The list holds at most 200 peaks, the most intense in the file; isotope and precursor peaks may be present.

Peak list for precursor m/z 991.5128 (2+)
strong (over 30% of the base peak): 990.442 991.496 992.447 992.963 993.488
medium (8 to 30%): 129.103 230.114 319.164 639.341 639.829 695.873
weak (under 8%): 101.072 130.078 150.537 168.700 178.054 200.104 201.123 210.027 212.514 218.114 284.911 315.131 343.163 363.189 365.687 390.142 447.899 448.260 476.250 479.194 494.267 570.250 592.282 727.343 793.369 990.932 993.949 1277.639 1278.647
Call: TAGFVKPFTEAQLLC(+57.02)TQA (very likely, 90%)
PTMs: carbamidomethylation on C15
Cleavages seen: 7 of 17
Source protein: Pulmonary surfactant-associated protein D (SFTPD, P35247)
Taxon: Homo sapiens
Neutral mass: 1981.011 Da
Termini: one end was not made by the enzyme
Order taken from the database: T1-G3, F4-V5, K6-Q12, Q17-A18
Assigned peaks:
218.114: y2+
319.164: y3+
479.194: y4+
592.282: y5+
230.114: b3+
476.250: b5+
1277.639: b12+
639.341: b12++
695.873: b13++
200.104: y2-H2O+
448.260: a5+
390.142: internal-C(+57.02)TQ
101.072: imm Q
1278.647: b12+ 13C

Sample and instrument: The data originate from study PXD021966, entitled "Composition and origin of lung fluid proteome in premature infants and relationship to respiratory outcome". The sample analysed here came from Homo sapiens. Global proteomics of tracheal aspirate and plasma from intubated extremely premature infants with lung injury, to find the composition and origin of lung fluid proteins and candidate biomarkers of later respiratory outcome. This deposit contains tracheal aspirate and plasma runs from different infants. Tracheal aspirate supernatants and plasma reduced with DTT, alkylated with iodoacetamide, trypsin digested; label-free nanoUPLC (NanoAcquity) MS/MS on Q Exactive Plus; Protein Prospector quantitation. For digestion, trypsin was used. Which fragmentation method? HCD.